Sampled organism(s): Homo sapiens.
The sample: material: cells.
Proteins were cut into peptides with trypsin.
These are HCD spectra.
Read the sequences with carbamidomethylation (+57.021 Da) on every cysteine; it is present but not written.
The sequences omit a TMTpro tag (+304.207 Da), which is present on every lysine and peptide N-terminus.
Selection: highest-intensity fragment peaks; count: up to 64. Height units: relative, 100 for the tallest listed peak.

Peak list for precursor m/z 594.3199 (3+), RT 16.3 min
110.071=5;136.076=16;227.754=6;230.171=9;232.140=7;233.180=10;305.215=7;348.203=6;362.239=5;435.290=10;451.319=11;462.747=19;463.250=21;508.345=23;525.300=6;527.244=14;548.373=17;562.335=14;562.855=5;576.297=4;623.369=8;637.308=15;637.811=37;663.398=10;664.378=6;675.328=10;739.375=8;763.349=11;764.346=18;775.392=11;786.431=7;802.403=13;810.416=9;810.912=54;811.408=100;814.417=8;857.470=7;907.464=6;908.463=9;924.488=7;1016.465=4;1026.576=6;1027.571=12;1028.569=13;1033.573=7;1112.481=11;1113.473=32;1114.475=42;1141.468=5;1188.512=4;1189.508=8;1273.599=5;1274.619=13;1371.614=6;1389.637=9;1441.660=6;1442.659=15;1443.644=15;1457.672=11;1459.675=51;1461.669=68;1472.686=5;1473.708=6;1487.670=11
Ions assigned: y1 +K at 451.319 | y2 +G at 508.345 | y3 +D at 623.369 | y4 +Y at 786.431 | y5 +A at 857.470 | b1 +G at 362.239 | b2 +Y at 525.300 | b5 +RQD at 924.488 | b5(2+) at 462.747 | b8 +AYD at 1273.599 | b8(2+) at 637.308 | b3-H2O at 663.398 | b3-NH3 at 664.378 | b5-NH3 at 907.464 | immonium Y at 136.076 | whole tag at 305.215 | b5(2+) M+1 at 463.250
Likeliest peptide: GYRQDAYDGK
Confidence: confident
Modifications: only the fixed ones
Elemental formula: C66[13C]14H123N17[15N]4O24
Precursor mass error: -1.2 ppm
Matched intensity: 19%
Cleavages seen: 7 of 9
Protein match: HLA class I histocompatibility antigen, A alpha chain (HLA-A, P04439)
Position in protein: 136-145
Taxon: Homo sapiens
Precursor neutral mass: 1779.938 Da
Residues the ladder does not order: R3-D5